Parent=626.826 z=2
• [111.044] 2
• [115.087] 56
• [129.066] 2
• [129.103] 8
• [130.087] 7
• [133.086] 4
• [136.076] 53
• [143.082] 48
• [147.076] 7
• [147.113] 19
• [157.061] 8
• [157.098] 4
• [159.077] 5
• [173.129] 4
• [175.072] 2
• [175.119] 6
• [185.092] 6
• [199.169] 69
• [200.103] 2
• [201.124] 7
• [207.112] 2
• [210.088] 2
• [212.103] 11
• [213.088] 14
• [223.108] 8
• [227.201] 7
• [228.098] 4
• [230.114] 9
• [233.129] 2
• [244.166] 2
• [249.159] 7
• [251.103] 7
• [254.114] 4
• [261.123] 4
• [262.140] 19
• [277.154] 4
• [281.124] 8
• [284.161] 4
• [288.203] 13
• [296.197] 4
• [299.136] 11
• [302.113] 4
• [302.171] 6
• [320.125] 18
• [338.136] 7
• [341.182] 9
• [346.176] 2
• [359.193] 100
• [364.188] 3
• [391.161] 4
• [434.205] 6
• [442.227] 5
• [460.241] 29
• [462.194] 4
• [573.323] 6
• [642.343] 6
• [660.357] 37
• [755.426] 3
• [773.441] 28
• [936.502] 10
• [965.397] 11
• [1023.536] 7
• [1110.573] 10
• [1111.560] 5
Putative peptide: AASSYLSLTPDK
Reliability: confident, 99%
Bond coverage: 10 of 11 | Observed mass: 1251.637 Da | Termini: one end was not made by the enzyme | Stretches of unproven order: none
What each peak is: y_1 at 147.11; y_2 at 262.14; y_3 at 359.19; y_4 at 460.24; y_5 at 573.32; y_6 at 660.36; y_7 at 773.44; y_8 at 936.50; y_9 at 1023.54; y_10 at 1110.57; b_2 at 143.08; b_3 at 230.11; y_1-H2O at 129.10; y_1-NH3 at 130.09; y_3-H2O at 341.18; y_4-H2O at 442.23; y_6-H2O at 642.34; y_7-H2O at 755.43; b_3-H2O at 212.10; b_4-H2O at 299.14; b_5-H2O at 462.19; a_2 at 115.09; internal-SS-CO at 147.08; internal-SS-H2O at 157.06; internal-AS at 159.08; internal-LS-CO at 173.13; internal-SS at 175.07; internal-PD-CO at 185.09; internal-LS at 201.12; internal-PD at 213.09; internal-SY-CO at 223.11; internal-YL-CO at 249.16; internal-SY at 251.10; internal-YL at 277.15; internal-SLT-H2O at 284.16; internal-SLT at 302.17; internal-SSY-H2O at 320.13; internal-SSY at 338.14; internal-SYL-H2O at 346.18; internal-SYL at 364.19; Y immonium at 136.08

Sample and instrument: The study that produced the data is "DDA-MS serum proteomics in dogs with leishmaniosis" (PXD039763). In terms of species, the sample is from Canis lupus familiaris. Sample conditions: material: serum; extract: SCX elution 100 mM NH4HCO3. The peptides come from proteins digested with trypsin. Source instrument: Q Exactive.